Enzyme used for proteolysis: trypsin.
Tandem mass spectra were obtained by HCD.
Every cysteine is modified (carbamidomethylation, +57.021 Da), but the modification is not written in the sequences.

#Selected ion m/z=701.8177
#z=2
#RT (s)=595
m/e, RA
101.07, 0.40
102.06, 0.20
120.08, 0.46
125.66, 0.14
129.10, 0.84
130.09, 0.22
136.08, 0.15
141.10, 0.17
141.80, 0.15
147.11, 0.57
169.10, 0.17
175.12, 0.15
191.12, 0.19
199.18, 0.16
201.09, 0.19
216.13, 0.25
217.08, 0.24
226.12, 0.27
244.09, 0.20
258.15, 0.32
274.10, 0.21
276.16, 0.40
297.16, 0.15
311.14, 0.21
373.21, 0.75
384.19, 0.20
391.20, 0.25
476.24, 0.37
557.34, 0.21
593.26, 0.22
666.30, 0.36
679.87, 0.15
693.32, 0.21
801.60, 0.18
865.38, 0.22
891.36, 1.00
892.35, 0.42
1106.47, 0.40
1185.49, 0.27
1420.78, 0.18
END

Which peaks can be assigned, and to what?
101.07 is Imm-Q, 102.06 is Imm-E, 141.10 is a2, 169.10 is b2, 175.12 is y1, 297.16 is b3, 384.19 is b4, 666.30 is y11++, 891.36 is y7, 1106.47 is y9

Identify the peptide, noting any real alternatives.
APQSKPDEDEMR [98%]

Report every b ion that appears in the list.
b2, b3 and b4.